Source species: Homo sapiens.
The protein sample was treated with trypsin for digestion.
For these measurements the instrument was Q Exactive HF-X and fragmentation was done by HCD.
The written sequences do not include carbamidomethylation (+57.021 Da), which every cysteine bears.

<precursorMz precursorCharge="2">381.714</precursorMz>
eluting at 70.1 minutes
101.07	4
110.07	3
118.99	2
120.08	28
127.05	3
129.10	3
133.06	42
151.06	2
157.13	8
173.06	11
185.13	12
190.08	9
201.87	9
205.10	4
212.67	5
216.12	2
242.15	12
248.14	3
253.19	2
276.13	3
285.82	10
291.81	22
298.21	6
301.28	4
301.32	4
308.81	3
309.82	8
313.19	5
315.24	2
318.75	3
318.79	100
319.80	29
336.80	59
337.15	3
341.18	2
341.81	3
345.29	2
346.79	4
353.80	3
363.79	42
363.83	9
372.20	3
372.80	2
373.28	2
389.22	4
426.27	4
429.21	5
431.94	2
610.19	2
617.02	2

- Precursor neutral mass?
  First m/z − 1.00728, then × 2: 761.413 Da.

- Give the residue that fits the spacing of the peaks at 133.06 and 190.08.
  gap=57.02; residue=glycine (G); residue mass=57.02

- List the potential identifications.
  1. LAIQFGN (confidence 0.95)

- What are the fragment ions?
  133.06,y1
120.08,imm. F
185.13,b2
173.06,y2-NH3
190.08,y2
157.13,a2
298.21,b3
313.19,int AIQ
426.27,b4
101.07,imm. Q
389.22,int IQF
337.15,y3

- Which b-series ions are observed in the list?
  b2, b3 and b4.